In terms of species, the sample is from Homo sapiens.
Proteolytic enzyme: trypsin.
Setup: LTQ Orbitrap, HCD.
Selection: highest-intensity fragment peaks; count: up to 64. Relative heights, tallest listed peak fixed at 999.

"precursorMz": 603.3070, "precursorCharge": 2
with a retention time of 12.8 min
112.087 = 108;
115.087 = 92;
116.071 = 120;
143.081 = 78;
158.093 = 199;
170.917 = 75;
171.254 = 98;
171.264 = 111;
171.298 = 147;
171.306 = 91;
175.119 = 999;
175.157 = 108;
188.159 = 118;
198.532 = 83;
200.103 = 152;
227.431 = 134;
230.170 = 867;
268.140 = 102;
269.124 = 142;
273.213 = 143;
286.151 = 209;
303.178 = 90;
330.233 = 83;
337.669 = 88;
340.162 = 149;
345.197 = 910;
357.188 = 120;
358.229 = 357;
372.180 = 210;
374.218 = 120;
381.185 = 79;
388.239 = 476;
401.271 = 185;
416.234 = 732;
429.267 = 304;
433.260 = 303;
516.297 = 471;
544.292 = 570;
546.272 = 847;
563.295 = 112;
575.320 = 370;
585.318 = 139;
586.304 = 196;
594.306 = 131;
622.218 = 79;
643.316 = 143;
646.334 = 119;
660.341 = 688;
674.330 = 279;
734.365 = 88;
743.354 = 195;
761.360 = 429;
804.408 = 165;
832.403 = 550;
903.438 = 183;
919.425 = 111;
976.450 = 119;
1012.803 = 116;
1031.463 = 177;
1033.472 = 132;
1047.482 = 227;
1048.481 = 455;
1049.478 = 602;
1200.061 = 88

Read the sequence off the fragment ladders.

The precursor appears at m/z 603.3070 with charge 2+; its neutral mass is 1204.599 Da.

y ions, from the C-terminus, starting at water plus a proton (19.018):
y1 175.119: +156.101 = R
y2 303.178: +128.059 = Q
y? 660.341: +357.163 = an unresolved gap
y? 919.425: +259.084 = maybe M + Q; order not shown
Going from the last y ion to the whole peptide (MH+): 286.18 = G with the terminal +229.16

b ions, from the N-terminus, starting at a proton (1.007):
b? 546.272: +545.265 = an unresolved gap
b? 674.330: +128.058 = Q
b? 761.360: +87.030 = S
b? 832.403: +71.043 = A
b? 903.438: +71.035 = A
Going from the last b ion to the whole peptide (MH+ minus water): 284.16 = maybe Q + R; order not shown

The steps fix [TMT6plex]-G[259.084]QSAAQR, where a mass stands for residues that they leave open.

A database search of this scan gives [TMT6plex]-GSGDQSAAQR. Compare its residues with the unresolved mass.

259.084 Da is SGD, whose residues add up to 259.080.
The whole peptide comes to 1204.600 Da, against 1204.599 measured.

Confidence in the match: firm, 99%
Peaks accounted for: 175.119 is y1, 303.178 is y2, 660.341 is y6, 919.425 is y9, 546.272 is b4, 674.330 is b5, 761.360 is b6, 832.403 is b7, 903.438 is b8, 158.093 is y1-NH3, 286.151 is y2-NH3, 357.188 is y3-NH3, 643.316 is y6-NH3, 743.354 is b6-H2O, 646.334 is a5, 804.408 is a7, 594.306 is parent-H2O++, 112.087 is immonium R-NH3, 230.170 is intact tag